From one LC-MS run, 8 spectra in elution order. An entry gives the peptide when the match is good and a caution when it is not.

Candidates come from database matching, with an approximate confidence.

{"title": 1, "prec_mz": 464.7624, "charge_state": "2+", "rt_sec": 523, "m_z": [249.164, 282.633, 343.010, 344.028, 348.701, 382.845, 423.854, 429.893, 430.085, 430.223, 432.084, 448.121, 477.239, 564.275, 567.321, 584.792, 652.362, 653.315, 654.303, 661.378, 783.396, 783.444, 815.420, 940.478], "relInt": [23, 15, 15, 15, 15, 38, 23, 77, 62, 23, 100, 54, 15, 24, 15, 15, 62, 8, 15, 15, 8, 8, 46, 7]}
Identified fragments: no assignments
Peptide candidates: not identified
Observed mass: 927.510 Da

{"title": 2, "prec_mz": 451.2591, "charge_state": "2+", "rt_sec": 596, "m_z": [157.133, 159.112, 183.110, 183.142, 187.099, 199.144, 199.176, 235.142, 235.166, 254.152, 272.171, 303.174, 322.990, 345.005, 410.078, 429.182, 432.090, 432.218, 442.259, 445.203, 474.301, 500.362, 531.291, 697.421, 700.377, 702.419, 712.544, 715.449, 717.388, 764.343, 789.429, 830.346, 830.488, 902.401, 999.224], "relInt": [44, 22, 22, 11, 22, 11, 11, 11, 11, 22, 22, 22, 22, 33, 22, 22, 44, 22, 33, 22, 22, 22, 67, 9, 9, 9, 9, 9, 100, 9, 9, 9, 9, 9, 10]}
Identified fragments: 157.133 a2, 199.144 internal VV, 254.152 b3-H2O, 303.174 y2, 432.218 y3, 442.259 parent-H2O²⁺, 531.291 y4, 717.388 y6, 830.488 y7
Peptide candidates:
1. ALSVVEQR (confidence 90%)
Precursor mass error: +0.8 ppm
Observed mass: 900.504 Da
Stretches of unproven order: S3-V4, Q7-R8

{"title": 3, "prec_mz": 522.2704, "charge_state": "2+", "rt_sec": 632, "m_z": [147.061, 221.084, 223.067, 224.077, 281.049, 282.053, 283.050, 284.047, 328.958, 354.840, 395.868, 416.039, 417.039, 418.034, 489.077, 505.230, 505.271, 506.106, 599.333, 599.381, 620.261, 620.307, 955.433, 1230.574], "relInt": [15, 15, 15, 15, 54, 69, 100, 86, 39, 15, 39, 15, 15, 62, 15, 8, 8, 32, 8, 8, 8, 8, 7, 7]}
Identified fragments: no assignments
Peptide candidates: no confident match
Observed mass: 1042.526 Da

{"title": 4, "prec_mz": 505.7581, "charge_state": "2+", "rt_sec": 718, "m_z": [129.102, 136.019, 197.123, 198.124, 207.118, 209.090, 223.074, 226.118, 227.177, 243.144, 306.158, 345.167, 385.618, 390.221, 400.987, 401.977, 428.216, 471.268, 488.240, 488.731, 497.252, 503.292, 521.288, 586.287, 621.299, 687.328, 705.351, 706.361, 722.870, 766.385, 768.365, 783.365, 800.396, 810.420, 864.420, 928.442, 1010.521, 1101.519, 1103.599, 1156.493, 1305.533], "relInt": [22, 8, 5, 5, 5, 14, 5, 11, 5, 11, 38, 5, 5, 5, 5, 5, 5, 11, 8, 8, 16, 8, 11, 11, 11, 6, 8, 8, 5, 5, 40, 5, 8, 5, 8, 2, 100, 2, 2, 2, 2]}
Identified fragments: 226.118 b2-NH3, 243.144 b2, 306.158 y2, 503.292 b4, 621.299 y5, 705.351 b6, 768.365 y6
Peptide candidates:
1. NKFLSDMR (confidence 60%)
Observed mass: 1009.502 Da

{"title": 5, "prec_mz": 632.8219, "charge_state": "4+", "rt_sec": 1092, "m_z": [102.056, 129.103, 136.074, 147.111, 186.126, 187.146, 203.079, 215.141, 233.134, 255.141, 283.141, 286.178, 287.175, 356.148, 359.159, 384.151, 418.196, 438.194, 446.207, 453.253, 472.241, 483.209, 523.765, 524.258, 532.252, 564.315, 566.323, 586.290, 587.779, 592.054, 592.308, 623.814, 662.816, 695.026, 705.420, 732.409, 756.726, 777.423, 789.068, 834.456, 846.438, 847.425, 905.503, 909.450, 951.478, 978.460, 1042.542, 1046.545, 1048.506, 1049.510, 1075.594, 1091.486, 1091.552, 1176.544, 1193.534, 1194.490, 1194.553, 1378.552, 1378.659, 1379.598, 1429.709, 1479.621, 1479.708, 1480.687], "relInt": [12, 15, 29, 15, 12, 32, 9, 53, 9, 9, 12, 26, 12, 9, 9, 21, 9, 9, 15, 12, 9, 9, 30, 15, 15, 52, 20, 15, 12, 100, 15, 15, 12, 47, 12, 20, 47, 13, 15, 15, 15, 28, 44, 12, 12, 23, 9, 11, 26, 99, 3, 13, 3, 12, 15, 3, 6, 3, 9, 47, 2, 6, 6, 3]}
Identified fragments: 102.056 imm(E), 129.103 y1-H2O, 136.074 imm(Y), 147.111 y1, 283.141 internal PGGA, 446.207 b5, 453.253 y8²⁺, 592.054 y24⁴⁺, 592.308 y24⁴⁺ isotope, 695.026 y20³⁺, 705.420 y6, 756.726 y23³⁺, 789.068 y24³⁺, 834.456 y7, 905.503 y8, 909.450 y17²⁺, 1075.594 y10
Peptide candidates:
1. YPGGAPPAKDNAEANAVAEKLESTK (confidence 90%)
Precursor mass error: +1.2 ppm
Observed mass: 2527.258 Da
Stretches of unproven order: G3-A5, P6-A8, K9-N15, A16-V17, K20-T24

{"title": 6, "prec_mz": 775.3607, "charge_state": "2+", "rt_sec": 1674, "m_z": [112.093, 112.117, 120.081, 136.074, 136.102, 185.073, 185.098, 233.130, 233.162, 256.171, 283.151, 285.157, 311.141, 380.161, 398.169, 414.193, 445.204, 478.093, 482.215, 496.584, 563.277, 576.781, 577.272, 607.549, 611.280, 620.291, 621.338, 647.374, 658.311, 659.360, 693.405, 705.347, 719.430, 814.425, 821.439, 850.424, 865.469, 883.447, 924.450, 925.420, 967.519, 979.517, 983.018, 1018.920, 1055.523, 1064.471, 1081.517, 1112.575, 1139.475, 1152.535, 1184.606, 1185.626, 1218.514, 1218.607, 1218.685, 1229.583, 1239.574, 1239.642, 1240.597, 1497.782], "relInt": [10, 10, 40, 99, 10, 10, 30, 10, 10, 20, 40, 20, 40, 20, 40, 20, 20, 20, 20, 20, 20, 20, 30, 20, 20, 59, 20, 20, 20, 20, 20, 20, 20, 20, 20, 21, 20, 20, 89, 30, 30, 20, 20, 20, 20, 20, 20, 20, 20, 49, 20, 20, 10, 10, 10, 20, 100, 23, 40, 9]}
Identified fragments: 120.081 imm(F), 136.074 imm(Y), 311.141 b2, 380.161 b3-H2O, 398.169 b3, 414.193 y6²⁺, 563.277 y4, 576.781 y9²⁺, 611.280 y10-H2O²⁺, 620.291 y10²⁺, 924.450 y7, 1152.535 y9, 1239.574 y10
Peptide candidates:
1. YFSPMPYTEWTK (confidence 35%)
Observed mass: 1548.707 Da

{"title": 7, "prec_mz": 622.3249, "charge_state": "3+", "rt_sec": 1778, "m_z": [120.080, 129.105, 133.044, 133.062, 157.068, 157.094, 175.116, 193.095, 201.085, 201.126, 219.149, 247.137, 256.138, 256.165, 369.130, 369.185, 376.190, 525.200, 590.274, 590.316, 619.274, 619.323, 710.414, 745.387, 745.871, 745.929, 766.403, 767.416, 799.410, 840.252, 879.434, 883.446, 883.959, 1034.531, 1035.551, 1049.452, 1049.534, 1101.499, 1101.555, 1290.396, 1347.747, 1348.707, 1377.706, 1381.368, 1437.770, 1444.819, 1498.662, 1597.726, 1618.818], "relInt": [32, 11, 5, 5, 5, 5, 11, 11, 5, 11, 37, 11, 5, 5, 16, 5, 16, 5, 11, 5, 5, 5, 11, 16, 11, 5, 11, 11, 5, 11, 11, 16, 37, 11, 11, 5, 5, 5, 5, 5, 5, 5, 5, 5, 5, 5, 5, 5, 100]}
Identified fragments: 120.080 imm(F), 175.116 y1, 201.085 internal EA, 219.149 a2, 247.137 b2, 376.190 b3, 745.387 y13²⁺, 883.446 y15²⁺, 1034.531 y8, 1618.818 y14
Peptide candidates:
1. VFEAADVVFKNPMLER (confidence 65%)
Observed mass: 1863.953 Da

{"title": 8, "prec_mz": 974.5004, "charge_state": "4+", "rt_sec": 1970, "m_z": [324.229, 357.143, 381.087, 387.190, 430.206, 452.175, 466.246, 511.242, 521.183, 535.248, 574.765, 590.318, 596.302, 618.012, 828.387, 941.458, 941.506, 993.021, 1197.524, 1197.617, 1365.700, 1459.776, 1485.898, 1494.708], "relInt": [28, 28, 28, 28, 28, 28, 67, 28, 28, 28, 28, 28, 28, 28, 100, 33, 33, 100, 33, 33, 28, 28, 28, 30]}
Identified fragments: no assignments
Peptide candidates: no peptide assigned
Observed mass: 3893.972 Da

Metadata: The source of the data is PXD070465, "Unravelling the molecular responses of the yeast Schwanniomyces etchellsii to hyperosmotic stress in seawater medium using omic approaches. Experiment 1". Sample details: organism: Schwanniomyces etchellsii; strain: CECT 11406; material: yeast cells. Protease: trypsin. Spectra were acquired on TripleTOF 6600+.